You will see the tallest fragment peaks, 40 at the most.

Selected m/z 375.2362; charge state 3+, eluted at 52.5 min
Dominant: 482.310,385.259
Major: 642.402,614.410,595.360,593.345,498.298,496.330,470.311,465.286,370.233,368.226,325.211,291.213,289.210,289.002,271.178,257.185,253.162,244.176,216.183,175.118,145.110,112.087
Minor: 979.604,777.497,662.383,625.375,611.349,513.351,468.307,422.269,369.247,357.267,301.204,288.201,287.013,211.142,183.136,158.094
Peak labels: 112.087 (R-NH3 immonium), 145.110 (intact tag), 158.094 (y1-NH3), 175.118 (y1), 211.142 (int(PL)), 216.183 (a1), 244.176 (b1), 257.185 (b3 2+), 271.178 (y2-NH3), 288.201 (y2), 357.267 (b2), 368.226 (y3-NH3), 370.233 (b5 2+), 385.259 (y3), 465.286 (y4-NH3), 482.310 (y4), 496.330 (b3-NH3), 593.345 (y5-H2O), 611.349 (y5), 614.410 (a4), 625.375 (b4-NH3), 642.402 (b4)
Candidate sequences:
1) [+144.1021]-VLREPPLR (0.99)
Monoisotopic mass: 1122.6995 Da
Precursor mass error: -11.3 ppm
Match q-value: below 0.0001
Residues the ladder does not order: none

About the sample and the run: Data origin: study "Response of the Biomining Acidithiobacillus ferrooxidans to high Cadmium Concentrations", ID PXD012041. Species of origin: Acidithiobacillus ferrooxidans ATCC 53993. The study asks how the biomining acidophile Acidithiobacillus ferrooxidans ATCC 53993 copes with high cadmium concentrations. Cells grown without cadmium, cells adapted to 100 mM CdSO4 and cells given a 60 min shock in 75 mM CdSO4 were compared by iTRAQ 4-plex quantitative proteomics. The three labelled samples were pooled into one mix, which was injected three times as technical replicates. Sample details: strain: ATCC 53993; material: cells; itraq mix: control (114), adapted to 100 mM CdSO4 (115), 60 min shock in 75 mM CdSO4 (116). Proteolysis was carried out with trypsin. Mass spectrometer: TripleTOF 5600.